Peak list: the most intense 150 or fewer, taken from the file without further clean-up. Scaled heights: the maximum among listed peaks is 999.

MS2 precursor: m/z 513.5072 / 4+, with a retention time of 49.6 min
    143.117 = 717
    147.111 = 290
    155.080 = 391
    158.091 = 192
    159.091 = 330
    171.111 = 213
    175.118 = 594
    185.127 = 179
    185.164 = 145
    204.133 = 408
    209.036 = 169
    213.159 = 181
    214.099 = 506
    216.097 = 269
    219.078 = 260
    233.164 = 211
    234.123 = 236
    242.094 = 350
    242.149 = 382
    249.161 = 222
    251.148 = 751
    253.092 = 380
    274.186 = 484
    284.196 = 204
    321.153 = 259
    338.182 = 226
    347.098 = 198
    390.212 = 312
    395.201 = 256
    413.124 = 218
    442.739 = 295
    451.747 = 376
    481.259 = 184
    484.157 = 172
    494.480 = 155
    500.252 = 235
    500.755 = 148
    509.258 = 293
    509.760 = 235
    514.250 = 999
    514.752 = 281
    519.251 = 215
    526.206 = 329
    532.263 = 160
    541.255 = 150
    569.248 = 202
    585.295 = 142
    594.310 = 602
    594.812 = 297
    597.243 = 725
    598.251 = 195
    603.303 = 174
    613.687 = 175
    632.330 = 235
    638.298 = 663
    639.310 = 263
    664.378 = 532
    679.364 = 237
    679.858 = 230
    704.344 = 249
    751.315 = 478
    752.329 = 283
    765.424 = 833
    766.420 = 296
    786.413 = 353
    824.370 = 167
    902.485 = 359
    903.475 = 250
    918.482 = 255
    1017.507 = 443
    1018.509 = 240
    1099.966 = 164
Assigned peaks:
175.118	y1
338.182	y2
664.378	y5
765.424	y6
902.485	y7
451.747	y7 2+
1017.507	y8
509.258	y8 2+
594.310	y10 2+
679.364	y12 2+
251.148	b2
526.206	b4
597.243	b5
751.315	b7
158.091	y1-NH3
321.153	y2-NH3
442.739	y7-H2O 2+
500.252	y8-H2O 2+
569.248	a5
242.149	int GLA
284.196	int LAV
413.124	int HC(+57.02)D
484.157	int HC(+57.02)DA
500.755	y8-H2O 2+ isotope
509.760	y8 2+ isotope
594.812	y10 2+ isotope
598.251	b5 isotope
1018.509	y8 isotope
Top hit: LHC(+57.02)DAPGLAVDHTNLVYR - 99%
Calculated monoisotopic mass: 2050.0054 Da
Explained intensity: 44%
Cleavages seen: 12 of 17
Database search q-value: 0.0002
Source protein: 4-diphosphocytidyl-2-C-methyl-D-erythritol kinase (ispE, A0A0K2G7X7)
Stretches of unproven order: L1-H2, C3-D4, A9-V10, N14-V16

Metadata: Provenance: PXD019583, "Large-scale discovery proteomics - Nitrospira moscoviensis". Sample species: Nitrospira moscoviensis. Conditions of this sample: run type: fraction series; strain: M-1; genome: NZ_CP011801.1; material: cells; medium: NOB mineral salts medium with nitrite; setting: membrane bioreactor, steady state; extract: soluble protein fraction, high pH reversed-phase fractionated; fraction: high pH fraction 5. Cleavage enzyme: trypsin. Data were collected on Q Exactive.